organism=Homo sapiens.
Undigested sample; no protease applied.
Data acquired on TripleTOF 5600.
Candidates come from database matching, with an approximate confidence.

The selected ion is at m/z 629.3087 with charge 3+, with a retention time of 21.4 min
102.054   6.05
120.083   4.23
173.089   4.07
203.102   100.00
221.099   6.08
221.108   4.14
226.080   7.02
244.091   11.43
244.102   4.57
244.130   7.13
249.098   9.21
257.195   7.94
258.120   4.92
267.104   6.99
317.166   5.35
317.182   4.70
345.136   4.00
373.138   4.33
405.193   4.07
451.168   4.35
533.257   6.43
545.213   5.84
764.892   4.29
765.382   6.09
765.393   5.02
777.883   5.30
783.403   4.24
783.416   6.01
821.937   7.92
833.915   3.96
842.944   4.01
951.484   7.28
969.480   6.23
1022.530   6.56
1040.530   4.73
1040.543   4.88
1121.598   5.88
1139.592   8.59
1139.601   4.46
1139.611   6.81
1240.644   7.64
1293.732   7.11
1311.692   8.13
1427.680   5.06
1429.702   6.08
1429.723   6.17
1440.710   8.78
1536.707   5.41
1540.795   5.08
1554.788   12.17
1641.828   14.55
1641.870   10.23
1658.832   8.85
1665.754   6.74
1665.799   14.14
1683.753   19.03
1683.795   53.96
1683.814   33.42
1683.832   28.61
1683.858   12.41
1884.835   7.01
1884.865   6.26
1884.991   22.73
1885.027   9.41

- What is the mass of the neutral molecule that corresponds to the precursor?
  First m/z − 1.00728, then × 3: 1884.904 Da.

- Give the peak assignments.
  102.054,a1
120.083,imm F
203.102,y2
226.080,EN-18 internal
244.091,EN internal
249.098,b2-18
267.104,b2
405.193,FWA internal
765.393,b6-18
777.883,b13^2+
783.416,b6
951.484,b7-18
969.480,b7
1022.530,b8-18
1040.530,b8
1121.598,b9-18
1139.601,b9
1240.644,b10
1311.692,b11
1440.710,b12
1554.788,b13
1665.799,b14-18
1683.814,b14

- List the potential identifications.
  EHKLQFWAVTAENEPS (99%)

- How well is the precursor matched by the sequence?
  Error +1.9 ppm vs. calculated m/z 629.3075.